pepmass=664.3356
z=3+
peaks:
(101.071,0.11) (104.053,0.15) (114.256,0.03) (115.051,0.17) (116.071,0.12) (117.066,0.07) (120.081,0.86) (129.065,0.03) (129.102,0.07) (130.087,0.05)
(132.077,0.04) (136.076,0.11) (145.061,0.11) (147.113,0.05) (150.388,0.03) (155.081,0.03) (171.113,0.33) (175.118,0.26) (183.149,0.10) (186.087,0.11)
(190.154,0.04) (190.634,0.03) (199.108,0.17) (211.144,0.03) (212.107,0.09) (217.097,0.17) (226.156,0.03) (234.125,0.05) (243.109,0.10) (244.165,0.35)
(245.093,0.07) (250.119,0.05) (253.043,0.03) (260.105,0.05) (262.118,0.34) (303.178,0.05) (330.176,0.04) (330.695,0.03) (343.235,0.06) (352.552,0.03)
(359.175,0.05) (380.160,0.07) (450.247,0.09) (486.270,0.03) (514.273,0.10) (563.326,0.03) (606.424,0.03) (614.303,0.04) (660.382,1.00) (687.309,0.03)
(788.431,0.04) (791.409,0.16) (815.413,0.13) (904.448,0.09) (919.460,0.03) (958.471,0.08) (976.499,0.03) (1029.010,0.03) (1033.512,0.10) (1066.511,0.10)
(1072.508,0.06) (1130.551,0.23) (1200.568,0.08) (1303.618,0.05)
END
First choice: SGGGVRPGFE(+14.02)GGQMPLFQR (prob. 0.90)
PTMs: methylation on E10; Calculated monoisotopic mass: 1989.9843 Da; Precursor mass error: +0.3 ppm; Share of listed intensity explained: 56%; Cleavages seen: 12 of 18; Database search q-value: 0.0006; Protein match: Large ribosomal subunit protein uL15 (rplO, P19946); Position in protein: 42-60
Annotation: imm. Q at 101.07 | imm. M at 104.05 | int(GG) at 115.05 | a2 at 117.07 | imm. F at 120.08 | b2 at 145.06 | int(PG) at 155.08 | y1 at 175.12 | int(PL-CO) at 183.15 | int(GQ) at 186.09 | int(PL) at 211.14 | int(GGQ) at 243.11 | int(QM) at 260.11 | y2 at 303.18 | y5++ at 330.70 | y3 at 450.25 | int(PLFQ) at 486.27 | b6 at 514.27 | y4 at 563.33 | y5 at 660.38 | y6 at 791.41 | b9 at 815.41 | b10 at 958.47 | y8 at 976.50 | y9 at 1033.51 | b12 at 1072.51 | b13 at 1200.57

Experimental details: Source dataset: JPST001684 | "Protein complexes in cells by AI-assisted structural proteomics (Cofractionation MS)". The sample is from Bacillus subtilis subsp. subtilis str. 168. Experimental condition: strain: 168. The sample was digested using trypsin. The spectra were recorded on Q Exactive.